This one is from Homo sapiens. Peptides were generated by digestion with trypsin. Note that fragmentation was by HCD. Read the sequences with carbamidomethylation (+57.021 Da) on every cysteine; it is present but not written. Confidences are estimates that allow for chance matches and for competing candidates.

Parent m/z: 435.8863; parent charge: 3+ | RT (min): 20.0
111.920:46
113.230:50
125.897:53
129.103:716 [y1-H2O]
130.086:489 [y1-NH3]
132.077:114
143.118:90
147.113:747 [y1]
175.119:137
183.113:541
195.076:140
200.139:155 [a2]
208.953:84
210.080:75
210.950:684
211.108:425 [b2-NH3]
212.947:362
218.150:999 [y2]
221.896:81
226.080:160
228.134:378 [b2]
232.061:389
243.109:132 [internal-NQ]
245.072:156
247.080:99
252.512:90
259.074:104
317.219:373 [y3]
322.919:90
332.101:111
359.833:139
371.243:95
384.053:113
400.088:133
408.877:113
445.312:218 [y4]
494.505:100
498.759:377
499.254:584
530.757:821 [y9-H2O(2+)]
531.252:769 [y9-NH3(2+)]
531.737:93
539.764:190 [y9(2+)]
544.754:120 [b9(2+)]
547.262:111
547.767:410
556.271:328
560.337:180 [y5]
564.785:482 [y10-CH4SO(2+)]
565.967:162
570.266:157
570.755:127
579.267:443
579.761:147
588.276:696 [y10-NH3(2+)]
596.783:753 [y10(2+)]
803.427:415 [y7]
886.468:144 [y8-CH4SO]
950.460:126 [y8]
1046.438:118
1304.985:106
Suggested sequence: LNQM[+15.9949]DQDKVAK (secure, 99%)
PTMs: oxidation on M4 | Monoisotopic mass: 1304.6395 Da | Matched intensity: 55% | Cleavages seen: 9 of 10 | Source protein: DNA replication licensing factor MCM2 (MCM2, P49736) | Residues: 735-745 | Order not shown by the fragments: D5-Q6